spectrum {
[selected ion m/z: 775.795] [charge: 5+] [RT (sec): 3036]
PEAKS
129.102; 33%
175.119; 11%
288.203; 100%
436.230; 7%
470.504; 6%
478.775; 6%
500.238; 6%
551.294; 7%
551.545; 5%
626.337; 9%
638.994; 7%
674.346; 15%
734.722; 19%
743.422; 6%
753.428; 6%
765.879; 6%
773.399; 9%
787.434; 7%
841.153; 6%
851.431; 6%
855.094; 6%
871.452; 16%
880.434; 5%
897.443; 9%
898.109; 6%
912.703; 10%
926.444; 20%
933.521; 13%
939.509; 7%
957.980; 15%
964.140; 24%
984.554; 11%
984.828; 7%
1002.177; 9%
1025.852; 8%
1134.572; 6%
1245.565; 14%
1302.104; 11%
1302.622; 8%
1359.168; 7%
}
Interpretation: KVKAEDEALLSEEDDPIDRRPWTQQHLEAADIR selected as M+1 - fairly high
Mods: none
Backbone bonds with an ion: 10 of 32
Observed mass: 3873.939 Da (M+1 peak)
Peak identities: y1 = 175.119 | y2 = 288.203 | b8²⁺ = 436.230 | y15³⁺ = 626.337 | y6 = 674.346 | y18³⁺ = 734.722 | y7 = 787.434 | b8 = 871.452 | y22³⁺ = 897.443 | y23³⁺ = 926.444 | y24³⁺ = 964.140

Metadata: Source species: Homo sapiens. Protein cleavage by trypsin. Method used for fragmentation: HCD.